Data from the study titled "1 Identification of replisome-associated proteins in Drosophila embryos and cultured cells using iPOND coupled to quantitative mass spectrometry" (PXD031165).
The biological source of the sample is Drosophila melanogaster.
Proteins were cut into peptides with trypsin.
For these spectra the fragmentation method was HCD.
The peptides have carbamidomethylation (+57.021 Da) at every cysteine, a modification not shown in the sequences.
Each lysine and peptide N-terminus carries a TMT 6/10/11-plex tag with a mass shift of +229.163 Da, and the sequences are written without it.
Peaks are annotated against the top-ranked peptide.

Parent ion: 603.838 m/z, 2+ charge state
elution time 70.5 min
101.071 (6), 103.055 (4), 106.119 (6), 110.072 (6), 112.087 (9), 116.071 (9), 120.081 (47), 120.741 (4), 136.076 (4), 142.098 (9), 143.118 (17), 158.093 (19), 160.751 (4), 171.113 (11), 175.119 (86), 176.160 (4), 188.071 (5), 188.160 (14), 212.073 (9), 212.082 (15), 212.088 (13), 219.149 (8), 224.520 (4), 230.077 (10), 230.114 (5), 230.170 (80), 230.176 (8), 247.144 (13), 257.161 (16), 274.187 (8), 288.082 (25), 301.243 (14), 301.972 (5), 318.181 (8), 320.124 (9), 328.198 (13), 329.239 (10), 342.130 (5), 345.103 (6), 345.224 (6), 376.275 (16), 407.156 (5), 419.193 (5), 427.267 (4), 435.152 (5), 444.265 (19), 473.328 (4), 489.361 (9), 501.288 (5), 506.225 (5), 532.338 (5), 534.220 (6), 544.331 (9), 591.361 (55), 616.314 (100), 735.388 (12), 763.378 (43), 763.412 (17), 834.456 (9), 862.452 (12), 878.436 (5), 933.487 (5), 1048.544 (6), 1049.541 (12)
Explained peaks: Imm-R-NH3 112.087, Imm-F 120.081, int. VA-CO 143.118, y1-NH3 158.093, int. VA 171.113, y1 175.119, int. FV-CO 219.149, intact tag 230.170, int. FV 247.144, y2-NH3 257.161, y2 274.187, int. DGD 288.082, a1 301.243, int. FVA 318.181, int. GDF 320.124, y3-NH3 328.198, b1 329.239, y3 345.224, int. GDFV 419.193, y4-NH3 427.267, int. DGDF 435.152, b2 444.265, b3 501.288, y5 591.361, b4 616.314, a5 735.388, b5 763.378, y7 763.412, a6 834.456, b6 862.452, y8 878.436, b7 933.487
Top candidate: VDGDFVAVR [99%]
Modified residues: only the fixed ones
Elemental formula: C51[13C]4H88N13[15N]O16
Calculated monoisotopic mass: 1205.6607 Da
Explained intensity: 75%
Bonds covered: 8 of 8
Measured neutral mass: 1205.661 Da
Order not fixed by the main ion series: none